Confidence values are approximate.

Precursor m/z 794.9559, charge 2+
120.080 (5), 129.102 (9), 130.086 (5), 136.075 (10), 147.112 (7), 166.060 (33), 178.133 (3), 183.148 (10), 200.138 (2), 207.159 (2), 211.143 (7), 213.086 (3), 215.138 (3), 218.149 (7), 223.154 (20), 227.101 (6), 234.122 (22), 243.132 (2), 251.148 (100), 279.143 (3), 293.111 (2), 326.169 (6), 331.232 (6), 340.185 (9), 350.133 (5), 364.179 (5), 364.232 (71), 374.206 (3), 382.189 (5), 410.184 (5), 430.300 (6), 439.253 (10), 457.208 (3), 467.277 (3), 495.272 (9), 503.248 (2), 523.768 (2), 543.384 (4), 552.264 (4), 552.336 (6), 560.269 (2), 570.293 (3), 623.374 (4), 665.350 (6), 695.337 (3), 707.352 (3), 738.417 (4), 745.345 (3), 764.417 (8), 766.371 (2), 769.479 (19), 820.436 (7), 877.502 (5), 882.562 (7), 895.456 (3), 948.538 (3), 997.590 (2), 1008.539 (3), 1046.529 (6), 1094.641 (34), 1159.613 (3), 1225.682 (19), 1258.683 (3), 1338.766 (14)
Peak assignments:
147.112: y1 +K
218.149: y2 +A
331.232: y3 +L
430.300: y4 +V
543.384: y5 +I
769.479: y7 +PE
882.562: y8 +I
997.590: y9 +D
1094.641: y10 +P
1225.682: y11 +M
1338.766: y12 +I
738.417: y13++ +H
251.148: b2 +IH
364.232: b3 +I
495.272: b4 +M
707.352: b6 +PD
820.436: b7 +I
1046.529: b9 +PE
523.768: b9++
1159.613: b10 +I
1258.683: b11 +V
129.102: y1-H2O
130.086: y1-NH3
200.138: y2-H2O
223.154: a2
467.277: a4
183.148: internal IP-CO
211.143: internal IP
213.086: internal PD
215.138: internal EI-CO
227.101: internal PE
243.132: internal EI
326.169: internal PDI
340.185: internal IPE
382.189: internal HIM
439.253: internal PEIV
457.208: internal IMPD
552.264: internal PDIPE
552.336: internal PEIVL
623.374: internal PEIVLA
665.350: internal PDIPEI
Peptide call: IHIMPDIPEIVLAK [confident]
Mods: none | Precursor error: -5.4 ppm | Matched intensity: 77% | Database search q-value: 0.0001 | Taxon: Mus musculus | Stretches of unproven order: P8-E9

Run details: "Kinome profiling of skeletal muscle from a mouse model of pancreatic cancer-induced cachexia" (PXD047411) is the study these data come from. Sample: Mus musculus. Conditions of this sample: strain: C57BL/6J; material: quadriceps muscle; extract: multiplexed kinase inhibitor bead enrichment. Cleaved with trypsin. Mass spectrometer: Q Exactive HF. Fragmentation method: HCD.